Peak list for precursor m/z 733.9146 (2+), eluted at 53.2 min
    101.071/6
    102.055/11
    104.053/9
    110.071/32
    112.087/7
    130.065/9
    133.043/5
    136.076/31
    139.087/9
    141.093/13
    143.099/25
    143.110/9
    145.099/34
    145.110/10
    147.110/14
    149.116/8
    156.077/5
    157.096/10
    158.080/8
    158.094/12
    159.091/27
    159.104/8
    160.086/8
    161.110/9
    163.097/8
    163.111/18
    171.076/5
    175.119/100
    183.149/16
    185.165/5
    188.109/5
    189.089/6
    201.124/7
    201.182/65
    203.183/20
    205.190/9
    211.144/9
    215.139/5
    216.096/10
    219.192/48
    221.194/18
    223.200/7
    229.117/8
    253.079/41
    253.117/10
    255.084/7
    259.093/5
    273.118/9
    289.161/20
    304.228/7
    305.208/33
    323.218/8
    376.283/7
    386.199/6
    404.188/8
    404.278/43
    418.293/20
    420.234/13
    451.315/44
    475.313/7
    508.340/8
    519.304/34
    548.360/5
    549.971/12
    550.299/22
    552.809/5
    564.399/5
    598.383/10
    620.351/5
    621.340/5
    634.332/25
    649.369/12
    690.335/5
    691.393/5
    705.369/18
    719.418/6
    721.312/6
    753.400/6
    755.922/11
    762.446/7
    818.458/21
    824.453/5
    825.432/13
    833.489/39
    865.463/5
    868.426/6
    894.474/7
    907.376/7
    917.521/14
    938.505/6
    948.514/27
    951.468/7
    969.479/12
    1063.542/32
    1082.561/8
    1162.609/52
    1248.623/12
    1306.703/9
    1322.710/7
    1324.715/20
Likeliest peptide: [iTRAQ8plex]-VDDAIVFLDR - secure, 99%
Error: +4.3 ppm | Matched intensity: 29% | Protein match: Orotidine 5'-phosphate decarboxylase (C7M84_008024, A0A423TAQ7) | Observed mass: 1465.815 Da | Order not shown by the fragments: F7-D9
Explained peaks:
| m/z | ion |
|---|---|
| 175.119 | y1 |
| 550.299 | y4 |
| 649.369 | y5 |
| 762.446 | y6 |
| 833.489 | y7 |
| 948.514 | y8 |
| 1063.542 | y9 |
| 404.278 | b1 |
| 519.304 | b2 |
| 634.332 | b3 |
| 705.369 | b4 |
| 818.458 | b5 |
| 917.521 | b6 |
| 158.094 | y1-17 |
| 273.118 | y2-17 |
| 386.199 | y3-17 |
| 376.283 | a1 |
| 112.087 | immonium R-17 |

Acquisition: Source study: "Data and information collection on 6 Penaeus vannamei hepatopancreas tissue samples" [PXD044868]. Sample from Penaeus vannamei. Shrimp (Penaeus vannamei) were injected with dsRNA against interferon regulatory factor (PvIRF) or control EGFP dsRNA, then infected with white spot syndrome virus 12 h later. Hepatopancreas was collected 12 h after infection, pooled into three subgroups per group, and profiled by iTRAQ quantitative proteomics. Sample conditions: material: hepatopancreas; treatment: white spot syndrome virus infection; time: 12 h post infection. Digestion protease: trypsin. Data were collected on Q Exactive HF.